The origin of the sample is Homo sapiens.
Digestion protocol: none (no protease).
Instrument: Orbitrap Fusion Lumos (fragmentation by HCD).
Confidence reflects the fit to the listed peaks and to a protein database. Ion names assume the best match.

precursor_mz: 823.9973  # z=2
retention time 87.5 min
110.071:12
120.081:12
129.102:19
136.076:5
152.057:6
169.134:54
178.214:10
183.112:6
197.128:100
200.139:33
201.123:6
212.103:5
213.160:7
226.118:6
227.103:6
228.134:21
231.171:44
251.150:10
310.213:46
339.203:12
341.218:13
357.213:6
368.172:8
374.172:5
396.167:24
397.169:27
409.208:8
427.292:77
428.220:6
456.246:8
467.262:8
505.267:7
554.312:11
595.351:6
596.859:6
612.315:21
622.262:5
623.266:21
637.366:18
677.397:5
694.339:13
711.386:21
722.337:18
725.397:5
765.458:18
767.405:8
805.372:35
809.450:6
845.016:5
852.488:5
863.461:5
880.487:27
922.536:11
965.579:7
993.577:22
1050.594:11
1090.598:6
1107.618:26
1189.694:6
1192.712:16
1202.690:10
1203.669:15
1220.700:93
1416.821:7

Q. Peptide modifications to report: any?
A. No, nothing to report.

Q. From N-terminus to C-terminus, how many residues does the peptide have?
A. 15 residues.

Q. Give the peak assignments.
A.
231.171,y2 +LV
427.292,y4 +PV
228.134,b2 +NL
341.218,b3 +L
456.246,b4 +D
809.450,b7 +KPQ
922.536,b8 +L
1050.594,b9 +Q
1107.618,b10 +G
554.312,b10^2
1220.700,b11 +I
1416.821,b13 +PV
765.458,b14^2 +L
213.160,y2-H2O
1090.598,b10-NH3
1202.690,b11-H2O
1203.669,b11-NH3
200.139,a2
1192.712,a11
310.213,internal IPV
339.203,internal PQL
357.213,internal LDK
467.262,internal PQLQ
637.366,internal PQLQGI

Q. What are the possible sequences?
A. NLLDKPQLQGIPVLV
Conf.: confident